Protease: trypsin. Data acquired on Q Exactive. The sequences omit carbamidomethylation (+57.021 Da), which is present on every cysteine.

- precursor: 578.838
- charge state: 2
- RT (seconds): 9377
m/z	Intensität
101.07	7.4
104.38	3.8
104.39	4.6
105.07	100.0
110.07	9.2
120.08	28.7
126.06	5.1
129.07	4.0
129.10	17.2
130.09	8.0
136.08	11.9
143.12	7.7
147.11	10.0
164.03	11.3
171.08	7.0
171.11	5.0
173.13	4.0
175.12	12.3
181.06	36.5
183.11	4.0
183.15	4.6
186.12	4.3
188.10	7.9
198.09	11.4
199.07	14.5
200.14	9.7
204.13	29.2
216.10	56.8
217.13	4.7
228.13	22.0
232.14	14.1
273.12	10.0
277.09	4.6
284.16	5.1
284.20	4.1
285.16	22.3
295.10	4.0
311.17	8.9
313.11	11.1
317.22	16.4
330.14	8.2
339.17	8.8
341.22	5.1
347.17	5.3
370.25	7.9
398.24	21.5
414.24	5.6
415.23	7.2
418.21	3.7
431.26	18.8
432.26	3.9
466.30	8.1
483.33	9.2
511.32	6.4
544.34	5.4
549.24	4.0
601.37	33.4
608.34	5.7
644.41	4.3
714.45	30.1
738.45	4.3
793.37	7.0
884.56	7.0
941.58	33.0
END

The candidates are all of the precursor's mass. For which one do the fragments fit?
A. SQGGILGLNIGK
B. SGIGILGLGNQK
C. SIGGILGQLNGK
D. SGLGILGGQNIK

It is A, SQGGILGLNIGK.

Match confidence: secure, 99%
Fragment ions:
immonium Q 101.07
y1-H2O+ 129.10
y1-NH3+ 130.09
y1+ 147.11
y2-H2O+ 186.12
a2+ 188.10
b2-H2O+ 198.09
b2-NH3+ 199.07
y2+ 204.13
b2+ 216.10
GGI internal 228.13
b3+ 273.12
GIL internal 284.20
GLN internal 285.16
b4-NH3+ 313.11
y3+ 317.22
b4+ 330.14
LNI internal 341.22
LGLN internal 398.24
y4-NH3+ 414.24
y4+ 431.26
y5+ 544.34
y6+ 601.37
y7+ 714.45
y9+ 884.56
y10+ 941.58